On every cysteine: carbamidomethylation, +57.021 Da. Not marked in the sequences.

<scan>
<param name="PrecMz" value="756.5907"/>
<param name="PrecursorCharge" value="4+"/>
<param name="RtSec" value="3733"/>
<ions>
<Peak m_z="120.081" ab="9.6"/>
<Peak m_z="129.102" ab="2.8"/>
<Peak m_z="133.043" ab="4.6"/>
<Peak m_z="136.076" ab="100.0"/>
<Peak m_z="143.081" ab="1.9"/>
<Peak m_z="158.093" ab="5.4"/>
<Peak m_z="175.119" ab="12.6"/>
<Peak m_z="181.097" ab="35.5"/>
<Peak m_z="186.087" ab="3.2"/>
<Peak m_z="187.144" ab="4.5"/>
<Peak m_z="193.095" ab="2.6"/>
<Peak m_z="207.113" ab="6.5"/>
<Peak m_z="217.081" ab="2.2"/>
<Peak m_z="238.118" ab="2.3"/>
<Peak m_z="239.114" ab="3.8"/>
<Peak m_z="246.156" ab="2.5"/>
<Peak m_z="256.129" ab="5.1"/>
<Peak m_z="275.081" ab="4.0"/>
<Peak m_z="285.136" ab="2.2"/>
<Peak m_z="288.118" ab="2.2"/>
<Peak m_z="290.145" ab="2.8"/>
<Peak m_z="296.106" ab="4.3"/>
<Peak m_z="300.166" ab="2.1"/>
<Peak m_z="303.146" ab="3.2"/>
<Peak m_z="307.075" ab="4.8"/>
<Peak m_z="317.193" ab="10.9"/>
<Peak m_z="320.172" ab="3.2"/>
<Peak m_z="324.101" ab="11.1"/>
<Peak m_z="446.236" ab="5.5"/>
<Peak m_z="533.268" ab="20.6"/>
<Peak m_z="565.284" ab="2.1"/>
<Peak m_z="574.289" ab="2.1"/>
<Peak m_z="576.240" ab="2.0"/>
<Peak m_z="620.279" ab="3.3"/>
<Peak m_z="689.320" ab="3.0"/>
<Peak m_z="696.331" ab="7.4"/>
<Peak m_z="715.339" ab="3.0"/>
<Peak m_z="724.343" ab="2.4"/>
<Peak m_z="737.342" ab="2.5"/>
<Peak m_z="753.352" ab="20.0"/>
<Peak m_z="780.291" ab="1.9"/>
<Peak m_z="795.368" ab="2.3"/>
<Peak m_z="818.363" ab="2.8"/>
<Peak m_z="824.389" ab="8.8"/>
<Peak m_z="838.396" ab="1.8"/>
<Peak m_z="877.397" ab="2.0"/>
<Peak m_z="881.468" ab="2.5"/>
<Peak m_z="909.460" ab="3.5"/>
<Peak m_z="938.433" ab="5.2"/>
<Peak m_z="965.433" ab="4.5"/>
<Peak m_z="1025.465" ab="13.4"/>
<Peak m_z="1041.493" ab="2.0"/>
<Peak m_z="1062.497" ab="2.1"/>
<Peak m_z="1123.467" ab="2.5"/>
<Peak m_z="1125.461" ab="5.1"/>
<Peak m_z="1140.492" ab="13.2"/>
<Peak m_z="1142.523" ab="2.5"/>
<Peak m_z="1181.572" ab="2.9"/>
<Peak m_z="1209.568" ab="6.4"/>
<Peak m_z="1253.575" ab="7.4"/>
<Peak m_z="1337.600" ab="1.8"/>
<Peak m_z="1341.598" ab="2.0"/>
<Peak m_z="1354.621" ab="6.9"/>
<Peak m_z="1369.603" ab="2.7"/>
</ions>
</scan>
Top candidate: YCNADYRPPFTFHTIDSNAGYSEAAR, 0.99
Chemical formula: C133H187N37O43S
Theoretical neutral mass: 3022.3304 Da
Protein's organism: Treponema denticola
Order taken from the database: Y1-C2, N3-H13
Marked peaks:
y1	175.119
y2	246.156
y3	317.193
y4	446.236
y5	533.268
y6	696.331
y7	753.352
y8	824.389
y9	938.433
y10	1025.465
y11	1140.492
y12	1253.575
y13	1354.621
b2	324.101
y1-NH3	158.093
y3-NH3	300.166
y11-NH3	1123.467
y13-NH3	1337.600
y14-H2O²⁺	737.342
a2	296.106
int(AA)	143.081
int(NA)	186.087
int(SE)	217.081
int(HT)	239.114
int(CN)	275.081
int(FH)	285.136
int(SEA)	288.118
int(YR)	320.172
F immonium	120.081
C(cam) immonium	133.043
Y immonium	136.076

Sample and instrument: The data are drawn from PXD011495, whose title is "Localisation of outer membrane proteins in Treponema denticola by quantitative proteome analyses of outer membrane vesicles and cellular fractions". In terms of species, the sample is from Treponema denticola ATCC 35405. Sample details: strain: ATCC 35405. Proteins were cut into peptides with trypsin. Data were collected on Q Exactive.